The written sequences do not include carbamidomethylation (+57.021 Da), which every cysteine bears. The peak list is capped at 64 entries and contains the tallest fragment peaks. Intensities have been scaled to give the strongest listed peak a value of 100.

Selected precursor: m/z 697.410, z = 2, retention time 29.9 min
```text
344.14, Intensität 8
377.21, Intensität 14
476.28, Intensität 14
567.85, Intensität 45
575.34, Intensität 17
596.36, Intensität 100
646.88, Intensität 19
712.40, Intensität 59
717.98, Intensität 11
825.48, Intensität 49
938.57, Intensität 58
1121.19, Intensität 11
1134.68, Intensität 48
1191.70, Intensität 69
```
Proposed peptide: TTGPVLIHVVTEK
Confidence in the match: 0.99
Monoisotopic mass: 1392.7977 Da
Bonds covered: 9 of 12
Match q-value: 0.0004
Measured neutral mass: 1392.805 Da
Residues whose order the peaks leave open: P4-V5, T11-K13
Marked peaks:
* 377.21 = y3 +TEK
* 476.28 = y4 +V
* 575.34 = y5 +V
* 712.40 = y6 +H
* 825.48 = y7 +I
* 938.57 = y8 +L
* 1134.68 = y10 +PV
* 567.85 = y10²⁺
* 1191.70 = y11 +G
* 596.36 = y11²⁺
* 646.88 = y12²⁺ +T

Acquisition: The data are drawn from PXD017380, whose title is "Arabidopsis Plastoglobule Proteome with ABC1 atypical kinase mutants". Sampled organism(s): Arabidopsis thaliana. Conditions of this sample: strain: Col-0; time: 2.5 weeks growth; medium: soil, 16 hour photoperiod. Proteins were subjected to digestion with trypsin. Source instrument: Q Exactive.